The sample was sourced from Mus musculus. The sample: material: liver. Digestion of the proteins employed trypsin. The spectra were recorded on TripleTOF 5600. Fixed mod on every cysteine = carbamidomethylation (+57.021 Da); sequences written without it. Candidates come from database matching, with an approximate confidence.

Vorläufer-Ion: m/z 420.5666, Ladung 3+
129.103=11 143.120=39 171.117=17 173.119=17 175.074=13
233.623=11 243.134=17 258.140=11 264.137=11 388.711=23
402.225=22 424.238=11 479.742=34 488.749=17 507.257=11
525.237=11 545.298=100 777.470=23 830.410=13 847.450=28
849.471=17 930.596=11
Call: GLLEAGKSDLEK
Match confidence: 90%
Molecular formula: C54H94N14O20 | Calculated monoisotopic mass: 1258.6769 Da | Mass error: +0.9 ppm | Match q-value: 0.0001 | Neutral mass: 1258.678 Da
Matched peaks:
ion	m/z
y1-H2O	129.103
a2	143.120
internal LE	243.134
y7 2+	388.711
y8 2+	424.238
y9-H2O 2+	479.742
y9 2+	488.749
y10 2+	545.298
y8-NH3	830.410
y8	847.450